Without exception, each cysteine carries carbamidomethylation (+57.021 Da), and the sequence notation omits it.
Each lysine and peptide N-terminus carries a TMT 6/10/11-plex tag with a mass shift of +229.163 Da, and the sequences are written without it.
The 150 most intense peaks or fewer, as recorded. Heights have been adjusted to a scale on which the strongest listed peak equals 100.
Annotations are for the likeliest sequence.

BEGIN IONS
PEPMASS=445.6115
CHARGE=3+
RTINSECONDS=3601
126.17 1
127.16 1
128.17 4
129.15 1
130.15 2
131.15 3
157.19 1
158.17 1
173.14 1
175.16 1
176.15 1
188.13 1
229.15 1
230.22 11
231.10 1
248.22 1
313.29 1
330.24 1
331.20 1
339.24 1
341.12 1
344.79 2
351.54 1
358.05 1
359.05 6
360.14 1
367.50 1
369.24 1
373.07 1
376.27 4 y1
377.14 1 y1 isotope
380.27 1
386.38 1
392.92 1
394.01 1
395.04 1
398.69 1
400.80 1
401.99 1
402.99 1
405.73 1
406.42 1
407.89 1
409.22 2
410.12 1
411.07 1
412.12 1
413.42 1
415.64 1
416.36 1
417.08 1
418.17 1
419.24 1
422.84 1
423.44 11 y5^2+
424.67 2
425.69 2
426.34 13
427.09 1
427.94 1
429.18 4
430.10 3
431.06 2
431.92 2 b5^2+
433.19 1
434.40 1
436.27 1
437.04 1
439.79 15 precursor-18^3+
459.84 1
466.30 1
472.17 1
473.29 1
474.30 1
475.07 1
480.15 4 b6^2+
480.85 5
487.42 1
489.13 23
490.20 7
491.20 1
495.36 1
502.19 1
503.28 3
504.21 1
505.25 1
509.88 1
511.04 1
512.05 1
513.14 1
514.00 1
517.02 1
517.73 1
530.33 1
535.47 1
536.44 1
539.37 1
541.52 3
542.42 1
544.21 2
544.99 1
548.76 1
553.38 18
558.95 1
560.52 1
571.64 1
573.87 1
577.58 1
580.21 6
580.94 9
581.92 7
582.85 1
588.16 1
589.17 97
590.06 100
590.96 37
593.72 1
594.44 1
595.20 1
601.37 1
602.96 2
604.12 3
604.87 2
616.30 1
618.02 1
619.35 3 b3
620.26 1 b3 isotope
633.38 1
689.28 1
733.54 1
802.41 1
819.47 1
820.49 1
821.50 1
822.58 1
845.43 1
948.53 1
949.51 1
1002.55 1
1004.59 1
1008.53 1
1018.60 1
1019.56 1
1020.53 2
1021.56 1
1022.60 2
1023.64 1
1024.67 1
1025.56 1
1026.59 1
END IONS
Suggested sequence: IFESRPK, 0.60
Observed mass: 1333.813 Da

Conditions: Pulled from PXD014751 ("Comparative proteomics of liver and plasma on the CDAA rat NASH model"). The sample material stems from Rattus norvegicus. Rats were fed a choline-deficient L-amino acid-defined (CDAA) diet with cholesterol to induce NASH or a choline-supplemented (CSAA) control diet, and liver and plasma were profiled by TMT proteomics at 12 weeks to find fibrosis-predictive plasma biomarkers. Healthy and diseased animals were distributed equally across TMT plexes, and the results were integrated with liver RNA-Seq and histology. Recorded for this sample: strain: Han Wistar (RjHan:WI); time: 12 weeks on diet; diet: CDAA and CSAA animals mixed in one TMT plex. Protein digestion was performed with trypsin. Setup: Orbitrap Fusion Lumos, CID. Fragment masses are of low resolution, good to about 0.5 m/z.